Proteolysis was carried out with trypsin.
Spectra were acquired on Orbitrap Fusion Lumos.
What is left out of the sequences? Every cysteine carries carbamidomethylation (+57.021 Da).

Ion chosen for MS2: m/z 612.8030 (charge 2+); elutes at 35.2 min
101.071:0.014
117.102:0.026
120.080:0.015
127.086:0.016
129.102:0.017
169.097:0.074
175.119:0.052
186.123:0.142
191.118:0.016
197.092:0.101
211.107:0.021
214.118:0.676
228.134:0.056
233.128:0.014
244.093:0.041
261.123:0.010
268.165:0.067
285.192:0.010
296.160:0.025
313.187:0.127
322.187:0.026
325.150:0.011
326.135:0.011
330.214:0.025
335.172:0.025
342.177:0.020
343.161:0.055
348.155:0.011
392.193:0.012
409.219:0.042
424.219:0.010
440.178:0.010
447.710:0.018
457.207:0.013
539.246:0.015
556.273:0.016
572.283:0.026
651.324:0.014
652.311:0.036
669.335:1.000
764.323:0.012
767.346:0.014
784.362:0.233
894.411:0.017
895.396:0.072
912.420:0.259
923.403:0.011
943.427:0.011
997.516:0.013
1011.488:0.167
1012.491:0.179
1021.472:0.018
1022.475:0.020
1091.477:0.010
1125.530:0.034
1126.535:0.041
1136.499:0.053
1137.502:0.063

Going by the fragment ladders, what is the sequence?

The precursor, m/z 612.8030 with charge state 2+, has neutral mass 1223.591 Da.

Here is the y series, read from the C-terminus and starting from water plus a proton (19.018):
y1 175.119: +156.101 = R
y2 322.187: +147.068 = F
y3 409.219: +87.032 = S
y4 572.283: +163.064 = Y
y5 669.335: +97.052 = P
y6 784.362: +115.027 = D
y7 912.420: +128.058 = Q
y8 1011.488: +99.068 = V
y9 1125.530: +114.042 = N
Interval from the last y ion to the full peptide (MH+): 99.07 = V

Reading the b ions from the N-terminus, with a proton (1.007) as the start:
b2 214.118: +213.111 = a gap, perhaps G + R, or N + V
b3 313.187: +99.069 = V
b5 556.273: +243.086 = a gap, perhaps D + Q, or E + N, or G + W

Peptide match VNVQDPYSFR; calc. mass 1223.593 Da.

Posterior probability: 99%
Annotated peaks:
101.071	imm. Q
120.080	imm. F
175.119	y1+
186.123	a2+
197.092	b2-NH3+
214.118	b2+
228.134	int. VQ
233.128	int. PY-CO
244.093	int. QD
261.123	int. PY
285.192	a3+
296.160	b3-NH3+
313.187	b3+
322.187	y2+
335.172	y5++
342.177	int. NVQ
343.161	int. VQD
348.155	int. PYS
392.193	y3-NH3+
409.219	y3+
424.219	b4-NH3+
447.710	y7-H2O++
457.207	int. NVQD
539.246	b5-NH3+
556.273	b5+
572.283	y4+
651.324	y5-H2O+
652.311	y5-NH3+
669.335	y5+
784.362	y6+
894.411	y7-H2O+
895.396	y7-NH3+
912.420	y7+
1011.488	y8+
1012.491	y8+ isotope
1125.530	y9+
1126.535	y9+ isotope